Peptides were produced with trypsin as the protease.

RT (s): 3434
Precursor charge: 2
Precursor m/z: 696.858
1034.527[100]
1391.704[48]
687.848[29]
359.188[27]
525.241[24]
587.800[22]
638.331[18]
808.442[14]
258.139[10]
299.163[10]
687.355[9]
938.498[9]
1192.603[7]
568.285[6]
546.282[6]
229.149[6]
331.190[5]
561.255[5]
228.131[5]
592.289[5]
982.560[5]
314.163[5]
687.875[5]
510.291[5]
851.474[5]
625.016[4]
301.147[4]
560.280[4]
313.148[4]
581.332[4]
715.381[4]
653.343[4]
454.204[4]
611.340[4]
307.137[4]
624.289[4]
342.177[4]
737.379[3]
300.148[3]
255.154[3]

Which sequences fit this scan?
SLGTPEGLIAFC[+57.0215]K
Assignment confidence: secure, 99%

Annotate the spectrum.
307.14 -> y2; 454.20 -> y3; 525.24 -> y4; 638.33 -> y5; 808.44 -> y7; 1034.53 -> y9; 568.29 -> y10²⁺; 1192.60 -> y11; 653.34 -> y12²⁺; 258.14 -> b3; 359.19 -> b4; 587.80 -> y11-H2O²⁺; 624.29 -> b7-H2O; 737.38 -> b8-H2O; 687.85 -> precursor-H2O²⁺; 510.29 -> internal-PEGLI

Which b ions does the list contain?
b3 and b4.

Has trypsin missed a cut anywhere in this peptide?
No, none.